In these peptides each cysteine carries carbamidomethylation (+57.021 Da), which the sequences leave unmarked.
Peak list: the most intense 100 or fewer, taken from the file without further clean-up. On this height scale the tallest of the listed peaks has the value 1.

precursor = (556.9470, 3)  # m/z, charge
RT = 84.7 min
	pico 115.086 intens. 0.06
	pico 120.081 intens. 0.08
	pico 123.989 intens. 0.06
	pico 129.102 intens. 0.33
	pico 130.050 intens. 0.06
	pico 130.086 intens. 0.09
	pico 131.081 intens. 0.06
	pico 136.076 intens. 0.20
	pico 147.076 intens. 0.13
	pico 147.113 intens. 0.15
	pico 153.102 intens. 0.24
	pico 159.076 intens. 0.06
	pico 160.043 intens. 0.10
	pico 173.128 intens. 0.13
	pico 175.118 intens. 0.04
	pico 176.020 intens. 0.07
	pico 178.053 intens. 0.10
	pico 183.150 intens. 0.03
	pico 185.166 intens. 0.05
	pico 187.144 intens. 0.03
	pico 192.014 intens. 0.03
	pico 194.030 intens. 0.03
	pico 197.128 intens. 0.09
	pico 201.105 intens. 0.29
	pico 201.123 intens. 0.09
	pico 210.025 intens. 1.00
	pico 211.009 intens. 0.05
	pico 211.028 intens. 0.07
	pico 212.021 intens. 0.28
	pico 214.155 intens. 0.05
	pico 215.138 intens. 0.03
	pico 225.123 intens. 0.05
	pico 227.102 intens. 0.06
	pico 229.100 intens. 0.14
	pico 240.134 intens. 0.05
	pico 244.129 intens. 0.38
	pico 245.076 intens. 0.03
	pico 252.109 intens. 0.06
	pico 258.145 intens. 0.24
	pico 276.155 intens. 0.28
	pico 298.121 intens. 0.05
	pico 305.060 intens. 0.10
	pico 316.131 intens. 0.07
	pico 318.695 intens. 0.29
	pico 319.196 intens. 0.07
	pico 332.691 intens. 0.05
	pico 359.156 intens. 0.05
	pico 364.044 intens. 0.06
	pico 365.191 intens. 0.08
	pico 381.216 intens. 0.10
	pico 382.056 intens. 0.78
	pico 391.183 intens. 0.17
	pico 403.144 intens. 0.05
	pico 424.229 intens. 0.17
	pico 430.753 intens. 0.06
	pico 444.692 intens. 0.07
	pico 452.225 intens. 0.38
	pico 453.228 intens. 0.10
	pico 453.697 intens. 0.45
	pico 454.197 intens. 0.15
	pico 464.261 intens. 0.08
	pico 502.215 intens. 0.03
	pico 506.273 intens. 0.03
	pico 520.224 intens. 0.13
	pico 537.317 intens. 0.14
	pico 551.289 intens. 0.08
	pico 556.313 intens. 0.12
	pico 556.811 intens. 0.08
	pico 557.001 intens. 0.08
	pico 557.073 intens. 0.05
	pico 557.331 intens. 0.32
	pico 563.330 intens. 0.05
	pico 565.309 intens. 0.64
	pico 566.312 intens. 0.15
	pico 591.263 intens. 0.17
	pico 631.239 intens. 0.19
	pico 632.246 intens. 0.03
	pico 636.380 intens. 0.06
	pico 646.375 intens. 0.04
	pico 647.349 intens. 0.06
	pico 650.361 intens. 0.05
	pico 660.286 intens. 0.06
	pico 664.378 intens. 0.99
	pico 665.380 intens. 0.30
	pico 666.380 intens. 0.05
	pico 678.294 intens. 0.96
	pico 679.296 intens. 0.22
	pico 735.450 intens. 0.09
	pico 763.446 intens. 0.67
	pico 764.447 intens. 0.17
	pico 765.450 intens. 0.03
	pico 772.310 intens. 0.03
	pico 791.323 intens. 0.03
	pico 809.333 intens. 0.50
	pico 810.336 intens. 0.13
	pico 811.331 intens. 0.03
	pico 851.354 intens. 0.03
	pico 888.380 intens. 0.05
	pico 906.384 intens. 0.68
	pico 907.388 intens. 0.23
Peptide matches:
  SINHIVVPMSAEDEK (99%)
Mods: none
Calculated monoisotopic mass: 1667.8189 Da
Error: +0.2 ppm
Source protein: RE03785p (Ugt37D1, Q8SZD9)
Measured neutral mass: 1667.819 Da
Order not shown by the fragments: S1-I2, N3-H4
Identified fragments: y1-H2O+ = 129.102, y1-NH3+ = 130.086, int. SA-CO = 131.081, y1+ = 147.113, int. SA = 159.076, a2+ = 173.128, int. VP = 197.128, int. PM-CO = 201.105, b2+ = 201.123, int. PM = 229.100, int. ED = 245.076, int. NH = 252.109, y2-H2O+ = 258.145, y2+ = 276.155, int. PMS-H2O = 298.121, int. PMS = 316.131, b6++ = 332.691, int. INH = 365.191, y3+ = 391.183, int. SAED = 403.144, a4+ = 424.229, b8++ = 430.753, y8-H2O++ = 444.692, b4+ = 452.225, b4+ isotope = 453.228, y8++ = 453.697, y8++ isotope = 454.197, int. NHIV = 464.261, y4-H2O+ = 502.215, y4+ = 520.224, a5+ = 537.317, b5+ = 565.309, b5+ isotope = 566.312, y5+ = 591.263, int. PMSAED = 631.239, int. PMSAED isotope = 632.246, a6+ = 636.380, b6-NH3+ = 647.349, y6-H2O+ = 660.286, b6+ = 664.378, b6+ isotope = 665.380, b6+ 2nd isotope = 666.380, y6+ = 678.294, y6+ isotope = 679.296, a7+ = 735.450, b7+ = 763.446, b7+ isotope = 764.447, b7+ 2nd isotope = 765.450, y7-H2O+ = 791.323, y7+ = 809.333, y7+ isotope = 810.336, y8-H2O+ = 888.380, y8+ = 906.384, y8+ isotope = 907.388

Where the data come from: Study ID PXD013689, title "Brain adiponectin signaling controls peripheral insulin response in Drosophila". The biological material was derived from Drosophila melanogaster. Sample details: material: whole larvae lysate; extract: anti-Myc immunoprecipitation. Proteins were digested with trypsin. What were the spectra measured on? Q Exactive.